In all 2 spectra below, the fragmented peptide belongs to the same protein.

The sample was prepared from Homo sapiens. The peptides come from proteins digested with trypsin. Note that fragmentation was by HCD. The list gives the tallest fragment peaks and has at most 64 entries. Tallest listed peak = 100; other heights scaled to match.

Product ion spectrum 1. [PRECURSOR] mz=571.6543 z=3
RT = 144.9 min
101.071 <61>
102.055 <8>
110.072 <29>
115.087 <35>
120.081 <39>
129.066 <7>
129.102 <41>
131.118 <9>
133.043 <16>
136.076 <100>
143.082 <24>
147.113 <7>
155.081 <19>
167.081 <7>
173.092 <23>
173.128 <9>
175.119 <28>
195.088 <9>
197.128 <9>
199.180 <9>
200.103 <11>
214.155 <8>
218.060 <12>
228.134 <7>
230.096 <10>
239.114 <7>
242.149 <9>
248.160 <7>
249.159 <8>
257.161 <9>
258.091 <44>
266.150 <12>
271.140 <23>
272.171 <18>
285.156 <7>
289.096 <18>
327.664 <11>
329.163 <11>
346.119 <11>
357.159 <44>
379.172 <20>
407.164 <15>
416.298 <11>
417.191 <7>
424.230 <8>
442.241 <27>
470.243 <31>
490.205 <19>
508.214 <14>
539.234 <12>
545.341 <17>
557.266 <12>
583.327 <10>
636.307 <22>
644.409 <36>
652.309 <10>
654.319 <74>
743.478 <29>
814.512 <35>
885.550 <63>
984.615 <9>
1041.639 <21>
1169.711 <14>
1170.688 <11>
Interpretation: AAQLC(cam)GAGVAAVVEKIR
How sure: 99%
Also possible: n/a
Explained peaks: 175.119 is y1 +R, 416.298 is y3 +KI, 545.341 is y4 +E, 644.409 is y5 +V, 743.478 is y6 +V, 814.512 is y7 +A, 885.550 is y8 +A, 984.615 is y9 +V, 1041.639 is y10 +G, 1169.711 is y12 +GA, 143.082 is b2 +AA, 271.140 is b3 +Q, 115.087 is a2, 228.134 is int. AGV, 242.149 is int. VAA, 285.156 is int. GAGV, 289.096 is int. C(cam)GA, 346.119 is int. C(cam)GAG, 101.071 is Imm-Q, 102.055 is Imm-E, 133.043 is Imm-C(cam)

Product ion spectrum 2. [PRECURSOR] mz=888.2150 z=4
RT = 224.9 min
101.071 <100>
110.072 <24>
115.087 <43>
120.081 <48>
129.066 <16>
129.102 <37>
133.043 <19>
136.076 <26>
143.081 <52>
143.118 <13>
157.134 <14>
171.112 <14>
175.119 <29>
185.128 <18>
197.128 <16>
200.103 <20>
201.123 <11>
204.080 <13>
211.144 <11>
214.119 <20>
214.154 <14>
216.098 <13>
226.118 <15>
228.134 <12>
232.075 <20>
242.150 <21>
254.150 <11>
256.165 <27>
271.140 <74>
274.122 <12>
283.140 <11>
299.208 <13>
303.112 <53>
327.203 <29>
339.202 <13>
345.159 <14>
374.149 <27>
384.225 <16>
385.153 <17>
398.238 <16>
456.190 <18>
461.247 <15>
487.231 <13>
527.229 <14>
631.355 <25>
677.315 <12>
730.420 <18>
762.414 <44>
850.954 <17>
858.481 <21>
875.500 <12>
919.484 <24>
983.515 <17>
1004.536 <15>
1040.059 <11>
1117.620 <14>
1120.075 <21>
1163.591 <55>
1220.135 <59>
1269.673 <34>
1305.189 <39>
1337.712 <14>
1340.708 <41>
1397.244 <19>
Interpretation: AAQLC(cam)AAALAAVLSC(cam)LQHSREQQTLQVAVATGGR
How sure: 99%
Also possible: n/a
Explained peaks: 175.119 is y1 +R, 461.247 is y5, 631.355 is y7 +AV, 730.420 is y8 +V, 858.481 is y9 +Q, 850.954 is y16^2+, 919.484 is y17^2+ +H, 983.515 is y18^2+ +Q, 1040.059 is y19^2+ +L, 1120.075 is y20^2+ +C(cam), 1163.591 is y21^2+ +S, 1220.135 is y22^2+ +L, 1269.673 is y23^2+ +V, 1305.189 is y24^2+ +A, 1340.708 is y25^2+ +A, 1397.244 is y26^2+ +L, 143.081 is b2 +AA, 271.140 is b3 +Q, 384.225 is b4 +L, 527.229 is b5-NH3, 115.087 is a2, 143.118 is int. AV-CO, 157.134 is int. AL-CO, 171.112 is int. AV, 185.128 is int. AL, 200.103 is int. AQ, 201.123 is int. LS, 204.080 is int. C(cam)A-CO, 214.119 is int. AAA, 214.154 is int. QL-CO, 216.098 is int. TGG, 228.134 is int. QV, 232.075 is int. C(cam)A, 242.150 is int. QL, 256.165 is int. AAL, 274.122 is int. LC(cam), 303.112 is int. C(cam)AA, 327.203 is int. AAAL, 345.159 is int. LC(cam)A, 374.149 is int. C(cam)AAA, 398.238 is int. QVAV, 101.071 is Imm-Q, 110.072 is Imm-H, 133.043 is Imm-C(cam)

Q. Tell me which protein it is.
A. Hexokinase-3 (HK3, P52790).

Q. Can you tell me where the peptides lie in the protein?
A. AAQLCAAALAAVLSCLQHSREQQTLQVAVATGGR (395-428), AAQLCGAGVAAVVEKIR (836-852).

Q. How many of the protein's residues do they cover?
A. 51 of 923 residues; coverage 6%.